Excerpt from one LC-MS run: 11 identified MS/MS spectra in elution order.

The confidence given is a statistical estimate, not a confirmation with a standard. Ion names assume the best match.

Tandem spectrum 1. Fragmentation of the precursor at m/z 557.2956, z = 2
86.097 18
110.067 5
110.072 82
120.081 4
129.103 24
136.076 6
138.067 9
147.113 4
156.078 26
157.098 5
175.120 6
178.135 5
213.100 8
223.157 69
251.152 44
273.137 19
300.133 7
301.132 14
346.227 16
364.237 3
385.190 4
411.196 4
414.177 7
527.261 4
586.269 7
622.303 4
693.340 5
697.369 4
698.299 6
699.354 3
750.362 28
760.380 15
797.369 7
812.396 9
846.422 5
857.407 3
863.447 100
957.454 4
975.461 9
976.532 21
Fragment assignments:
86.097,imm L/I
110.072,imm H
175.120,y1
223.157,a2
251.152,b2
346.227,b3-H2O
364.237,b3
622.303,y5
693.340,y6
750.362,y7
846.422,y8-NH3
863.447,y8
976.532,y9
Match: HILGAMTTNR
How sure: 0.99
Mods: none
Formula: C46H80N16O14S

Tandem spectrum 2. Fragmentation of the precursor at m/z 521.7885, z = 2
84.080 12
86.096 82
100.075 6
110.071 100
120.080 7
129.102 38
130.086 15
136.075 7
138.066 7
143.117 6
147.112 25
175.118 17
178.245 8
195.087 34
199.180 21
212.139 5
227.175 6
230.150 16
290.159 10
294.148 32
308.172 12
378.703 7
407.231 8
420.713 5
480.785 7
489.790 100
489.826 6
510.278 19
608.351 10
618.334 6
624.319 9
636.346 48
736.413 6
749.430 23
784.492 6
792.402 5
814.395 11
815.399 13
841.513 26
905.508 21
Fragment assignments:
84.080,imm K-NH3
86.096,imm L/I
110.071,imm H
129.102,y1-H2O
130.086,y1-NH3
147.112,y1
195.087,b2
199.180,internal LL-CO
227.175,internal LL
230.150,y2-CH4SO
290.159,b3-H2O
294.148,y2
308.172,b3
407.231,y3
489.790,precursor-CH4SO 2+
608.351,a6
618.334,b6-H2O
636.346,b6
749.430,b7
784.492,y7-CH4SO
841.513,y8-CH4SO
905.508,y8
Match: HGITNLLM(+15.99)K
How sure: 0.99
Mods: oxidation on M8
Formula: C45H79N13O13S

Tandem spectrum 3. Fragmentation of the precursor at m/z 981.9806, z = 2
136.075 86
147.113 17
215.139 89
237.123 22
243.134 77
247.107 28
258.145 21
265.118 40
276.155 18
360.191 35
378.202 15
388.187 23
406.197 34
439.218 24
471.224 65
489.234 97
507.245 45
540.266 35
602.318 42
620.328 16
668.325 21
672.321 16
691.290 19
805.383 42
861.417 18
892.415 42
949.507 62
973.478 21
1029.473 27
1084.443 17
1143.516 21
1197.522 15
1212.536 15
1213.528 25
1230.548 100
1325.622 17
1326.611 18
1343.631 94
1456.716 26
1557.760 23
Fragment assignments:
136.075,imm Y
147.113,y1
215.139,a2
237.123,internal YT-CO
243.134,b2
247.107,internal YT-H2O
258.145,y2-H2O
265.118,internal YT
276.155,y2
378.202,a3
388.187,b3-H2O
406.197,b3
439.218,y3
489.234,b4-H2O
507.245,b4
540.266,y4
602.318,b5-H2O
620.328,b5
668.325,y5
672.321,y11 2+
805.383,y6
892.415,y7
1029.473,y8
1143.516,y9
1212.536,y10-H2O
1213.528,y10-NH3
1230.548,y10
1325.622,y11-H2O
1326.611,y11-NH3
1343.631,y11
1456.716,y12
1557.760,y13
Match: ELYTIISNHSHQTYEK
How sure: 0.99
Mods: none
Formula: C87H131N23O29
Taxon: Prevotella intermedia

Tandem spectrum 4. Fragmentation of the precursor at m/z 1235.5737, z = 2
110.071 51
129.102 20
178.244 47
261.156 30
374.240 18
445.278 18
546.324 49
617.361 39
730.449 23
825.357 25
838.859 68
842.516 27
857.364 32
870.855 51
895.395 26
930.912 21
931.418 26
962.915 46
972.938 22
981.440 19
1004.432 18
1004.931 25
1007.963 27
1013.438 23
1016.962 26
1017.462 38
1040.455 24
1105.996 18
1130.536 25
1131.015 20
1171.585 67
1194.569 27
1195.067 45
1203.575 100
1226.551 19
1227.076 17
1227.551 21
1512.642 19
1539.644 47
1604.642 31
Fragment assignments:
110.071,imm H
129.102,y1-H2O
261.156,y2
374.240,y3
445.278,y4
546.324,y5
617.361,y6
730.449,y7
870.855,b17 2+
962.915,b19 2+
1004.432,b20-H2O 2+
1004.931,b20-NH3 2+
1013.438,b20 2+
1203.575,precursor-CH4SO 2+
1539.644,b16-CH4SO
Match: M(+15.99)GYDRDVNGGSGASGYHIATALNK
How sure: 0.90
Mods: oxidation on M1
Formula: C103H160N32O37S

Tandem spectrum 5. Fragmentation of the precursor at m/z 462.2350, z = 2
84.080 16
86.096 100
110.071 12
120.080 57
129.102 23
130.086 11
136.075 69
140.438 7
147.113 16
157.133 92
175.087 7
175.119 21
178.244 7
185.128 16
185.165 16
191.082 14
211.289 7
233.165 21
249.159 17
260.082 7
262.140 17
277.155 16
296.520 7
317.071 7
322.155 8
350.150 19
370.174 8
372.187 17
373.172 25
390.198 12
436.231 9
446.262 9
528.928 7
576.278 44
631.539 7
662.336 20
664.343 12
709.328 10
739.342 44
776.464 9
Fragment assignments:
84.080,imm K-NH3
86.096,imm L/I
129.102,y1-H2O
130.086,y1-NH3
136.075,imm Y
147.113,y1
157.133,a2
185.128,b2
249.159,internal LY-CO
262.140,y2
277.155,internal LY
322.155,internal YW-CO
350.150,internal YW
370.174,y5 2+
372.187,y3-H2O
373.172,y3-NH3
390.198,y3
576.278,y4
662.336,b5
739.342,y5
Match: ALYWQDK
How sure: 0.99
Mods: none
Formula: C44H62N10O12

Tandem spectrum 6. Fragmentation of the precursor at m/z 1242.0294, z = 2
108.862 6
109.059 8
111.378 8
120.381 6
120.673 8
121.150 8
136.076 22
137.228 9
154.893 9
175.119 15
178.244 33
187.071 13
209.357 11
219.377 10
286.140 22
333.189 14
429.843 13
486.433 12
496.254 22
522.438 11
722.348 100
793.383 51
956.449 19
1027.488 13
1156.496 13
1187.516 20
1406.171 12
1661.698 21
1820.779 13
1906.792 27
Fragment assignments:
136.076,imm Y
175.119,y1
187.071,b2
333.189,y3
496.254,y4
722.348,y6
793.383,y7
956.449,y8
1027.488,y9
1187.516,y10
Match: EGIYQSGTC(+57.02)TAQC(+57.02)AYAPEYTGR
How sure: 0.90
Mods: carbamidomethylation on C9 and carbamidomethylation on C13
Formula: C104H155N29O38S2
Taxon: Prevotella intermedia

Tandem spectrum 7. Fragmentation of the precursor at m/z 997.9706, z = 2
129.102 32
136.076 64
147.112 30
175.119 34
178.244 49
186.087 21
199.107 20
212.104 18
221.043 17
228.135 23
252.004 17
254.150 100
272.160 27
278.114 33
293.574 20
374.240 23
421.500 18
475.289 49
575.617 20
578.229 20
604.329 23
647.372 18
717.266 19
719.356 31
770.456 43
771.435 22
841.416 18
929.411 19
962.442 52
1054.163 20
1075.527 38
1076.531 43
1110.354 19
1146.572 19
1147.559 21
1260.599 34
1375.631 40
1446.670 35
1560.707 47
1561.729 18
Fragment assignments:
129.102,y1-H2O
136.076,imm Y
147.112,y1
186.087,internal NA
228.135,internal LN
254.150,b3-H2O
272.160,b3
278.114,internal YN
374.240,y4
475.289,y5
604.329,y6
719.356,y7
962.442,y9
1075.527,y10
1076.531,y10 isotope
1146.572,y11
1260.599,y12
1375.631,y13
1446.670,y14
1560.707,y15
Match: ASLYNADNALNEDETGAVK
How sure: 0.99
Mods: none
Formula: C83H131N23O34

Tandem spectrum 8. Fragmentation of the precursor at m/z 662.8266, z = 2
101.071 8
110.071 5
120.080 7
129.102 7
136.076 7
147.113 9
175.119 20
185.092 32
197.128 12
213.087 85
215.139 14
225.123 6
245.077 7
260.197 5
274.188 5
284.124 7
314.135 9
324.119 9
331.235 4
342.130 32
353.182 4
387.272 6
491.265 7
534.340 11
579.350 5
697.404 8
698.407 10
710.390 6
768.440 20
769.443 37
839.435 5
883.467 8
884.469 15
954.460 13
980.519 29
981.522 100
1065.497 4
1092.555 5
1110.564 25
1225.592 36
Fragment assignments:
101.071,imm Q
120.080,imm F
129.102,y1-H2O
147.113,y1
215.139,a2
225.123,b2-H2O
260.197,y2
331.235,y3
353.182,b3-H2O
579.350,y5
710.390,y6
839.435,y7
954.460,y8
1065.497,y9-NH3
Match: ELQDEMTFALK
How sure: 0.90
Mods: none
Formula: C58H93N13O20S

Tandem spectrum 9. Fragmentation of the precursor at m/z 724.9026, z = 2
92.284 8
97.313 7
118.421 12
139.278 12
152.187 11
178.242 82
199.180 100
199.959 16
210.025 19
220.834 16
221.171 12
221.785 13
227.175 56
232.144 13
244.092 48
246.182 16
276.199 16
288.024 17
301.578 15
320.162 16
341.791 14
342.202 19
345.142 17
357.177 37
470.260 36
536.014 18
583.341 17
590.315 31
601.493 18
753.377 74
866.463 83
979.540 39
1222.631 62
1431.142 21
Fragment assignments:
199.180,a2
227.175,b2
244.092,internal DQ
246.182,y2
342.202,b3
345.142,internal TDQ
357.177,internal IDQ
470.260,b4
583.341,b5
590.315,y5
753.377,y6
866.463,y7
979.540,y8
1222.631,y10
Match: LIDQLLYTDQVK
How sure: 0.99
Mods: none
Formula: C66H109N15O21
Taxon: Prevotella intermedia

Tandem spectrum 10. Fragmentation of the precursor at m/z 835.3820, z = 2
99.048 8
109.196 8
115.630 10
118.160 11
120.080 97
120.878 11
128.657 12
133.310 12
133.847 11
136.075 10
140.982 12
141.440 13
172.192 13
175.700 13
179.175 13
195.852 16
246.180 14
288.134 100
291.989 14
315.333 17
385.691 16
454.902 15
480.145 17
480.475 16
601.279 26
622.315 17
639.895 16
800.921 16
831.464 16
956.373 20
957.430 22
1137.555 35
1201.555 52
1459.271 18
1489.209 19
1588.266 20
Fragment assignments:
120.080,imm F
136.075,imm Y
246.180,y2
288.134,b3-H2O
601.279,y10 2+
622.315,y5
957.430,y8
1137.555,y10-CH4SO
1201.555,y10
Match: GTFYPFSTM(+15.99)NFDVK
How sure: 0.90
Mods: oxidation on M9
Formula: C78H108N16O23S

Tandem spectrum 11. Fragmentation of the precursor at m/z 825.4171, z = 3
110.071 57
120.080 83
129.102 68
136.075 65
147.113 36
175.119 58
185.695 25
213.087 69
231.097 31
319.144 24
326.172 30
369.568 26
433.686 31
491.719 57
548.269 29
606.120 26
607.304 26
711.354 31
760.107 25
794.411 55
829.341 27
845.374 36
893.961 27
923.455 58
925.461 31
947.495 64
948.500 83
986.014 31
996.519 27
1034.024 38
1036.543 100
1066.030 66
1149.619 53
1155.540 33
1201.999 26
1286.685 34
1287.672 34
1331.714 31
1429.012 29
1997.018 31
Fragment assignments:
110.071,imm H
120.080,imm F
175.119,y1
213.087,b2-H2O
231.097,b2
326.172,b3-H2O
548.269,y5
794.411,y7
923.455,y8
1034.024,y18-CH4SO 2+
1036.543,y9
1066.030,y18 2+
1149.619,y10
1286.685,y11
Match: ETLPM(+15.99)TEEIQHIIEFVQASSR
How sure: 0.90
Mods: oxidation on M5
Formula: C107H172N28O37S

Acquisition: Material from Prevotella intermedia ATCC 25611 = DSM 20706 was analysed. Experimental condition: strain: ATCC 25611; medium: brain-heart infusion and tryptic soy broth with hemin, vitamin K and cysteine; time: 24 h growth. Protease: trypsin. The mass spectrometer used for acquisition was Orbitrap Fusion Lumos.